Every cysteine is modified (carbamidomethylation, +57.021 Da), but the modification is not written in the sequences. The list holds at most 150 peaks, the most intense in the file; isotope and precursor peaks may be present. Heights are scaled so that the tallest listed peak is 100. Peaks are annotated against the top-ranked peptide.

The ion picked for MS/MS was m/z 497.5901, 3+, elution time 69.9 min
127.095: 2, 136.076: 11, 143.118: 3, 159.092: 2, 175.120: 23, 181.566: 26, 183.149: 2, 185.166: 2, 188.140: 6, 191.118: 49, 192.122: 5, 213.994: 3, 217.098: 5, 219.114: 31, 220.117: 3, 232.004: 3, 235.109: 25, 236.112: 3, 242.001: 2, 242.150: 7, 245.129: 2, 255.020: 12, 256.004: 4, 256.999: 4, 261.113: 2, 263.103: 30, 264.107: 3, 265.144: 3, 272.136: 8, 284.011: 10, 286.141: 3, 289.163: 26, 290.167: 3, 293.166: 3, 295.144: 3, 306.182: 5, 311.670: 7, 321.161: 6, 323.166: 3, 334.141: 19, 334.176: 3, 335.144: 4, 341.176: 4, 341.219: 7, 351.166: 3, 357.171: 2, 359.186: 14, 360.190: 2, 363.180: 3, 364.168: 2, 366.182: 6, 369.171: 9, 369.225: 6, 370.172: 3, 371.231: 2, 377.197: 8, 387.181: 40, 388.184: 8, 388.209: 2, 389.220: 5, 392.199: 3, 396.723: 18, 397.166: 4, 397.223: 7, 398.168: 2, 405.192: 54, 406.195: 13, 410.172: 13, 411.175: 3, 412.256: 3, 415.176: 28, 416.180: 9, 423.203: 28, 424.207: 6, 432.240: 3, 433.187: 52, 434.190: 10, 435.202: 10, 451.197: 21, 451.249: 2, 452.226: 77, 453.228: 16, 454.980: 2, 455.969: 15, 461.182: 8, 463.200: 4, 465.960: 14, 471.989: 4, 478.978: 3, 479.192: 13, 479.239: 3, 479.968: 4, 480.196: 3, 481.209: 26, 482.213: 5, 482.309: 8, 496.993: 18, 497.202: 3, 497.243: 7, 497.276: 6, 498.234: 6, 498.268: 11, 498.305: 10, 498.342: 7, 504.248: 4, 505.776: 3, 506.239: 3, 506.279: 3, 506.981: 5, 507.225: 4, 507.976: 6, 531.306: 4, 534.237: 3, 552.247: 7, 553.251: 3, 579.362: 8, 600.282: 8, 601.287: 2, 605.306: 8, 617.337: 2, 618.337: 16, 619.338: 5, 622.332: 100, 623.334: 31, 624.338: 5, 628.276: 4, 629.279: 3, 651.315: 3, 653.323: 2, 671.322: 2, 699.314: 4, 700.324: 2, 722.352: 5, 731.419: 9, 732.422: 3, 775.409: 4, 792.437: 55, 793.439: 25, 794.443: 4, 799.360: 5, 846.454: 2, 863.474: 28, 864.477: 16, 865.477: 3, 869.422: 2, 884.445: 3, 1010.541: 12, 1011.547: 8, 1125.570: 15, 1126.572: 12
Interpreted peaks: {"175.120": "y1", "289.163": "y2", "452.226": "y3", "622.332": "y4", "311.670": "y4(2+)", "792.437": "y5", "396.723": "y5(2+)", "863.474": "y6", "432.240": "y6(2+)", "1010.541": "y7", "505.776": "y7(2+)", "1125.570": "y8", "219.114": "b2", "366.182": "b3", "481.209": "b4", "628.276": "b5", "699.314": "b6", "869.422": "b7", "272.136": "y2-17", "435.202": "y3-17", "605.306": "y4-17", "775.409": "y5-17", "388.209": "y5-17(2+)", "846.454": "y6-17", "463.200": "b4-18", "191.118": "a2", "600.282": "a5", "671.322": "a6", "235.109": "int. FD-28", "242.150": "int. AK[Acetyl]", "263.103": "int. FD", "306.182": "int. K[Acetyl]Y-28", "334.141": "int. AFD", "334.176": "int. K[Acetyl]Y", "341.219": "int. K[Acetyl]K[Acetyl]", "389.220": "int. FAK[Acetyl]", "410.172": "int. FDF", "412.256": "int. AK[Acetyl]K[Acetyl]", "504.248": "int. DFAK[Acetyl]", "136.076": "imm Y", "143.118": "imm K(ac)", "192.122": "a2 13C", "220.117": "b2 13C", "236.112": "int. FD-28 13C", "264.107": "int. FD 13C", "290.167": "y2 13C", "335.144": "int. AFD 13C", "397.223": "y5(2+) 13C", "411.175": "int. FDF 13C", "453.228": "y3 13C", "482.213": "b4 13C", "506.279": "y7(2+) 13C", "601.287": "a5 13C", "623.334": "y4 13C", "624.338": "y4 13C2", "629.279": "b5 13C", "700.324": "b6 13C", "793.439": "y5 13C", "794.443": "y5 13C2", "864.477": "y6 13C", "865.477": "y6 13C2", "1011.547": "y7 13C", "1126.572": "y8 13C"}
Peptide call: FAFDFAK[Acetyl]K[Acetyl]YNR
ID confidence: 0.90
Other contenders: nothing close
Molecular formula: C72H99N17O18; Error: +8.8 ppm; Intensity explained: 55%; Taxon: Saccharomyces cerevisiae

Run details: The biological material was derived from Saccharomyces cerevisiae. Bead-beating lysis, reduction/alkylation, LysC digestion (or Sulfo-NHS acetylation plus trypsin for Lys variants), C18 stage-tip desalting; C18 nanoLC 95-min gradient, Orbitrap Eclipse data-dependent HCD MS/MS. Proteins were subjected to digestion with trypsin. Mass spectrometer Orbitrap Eclipse, fragmentation HCD.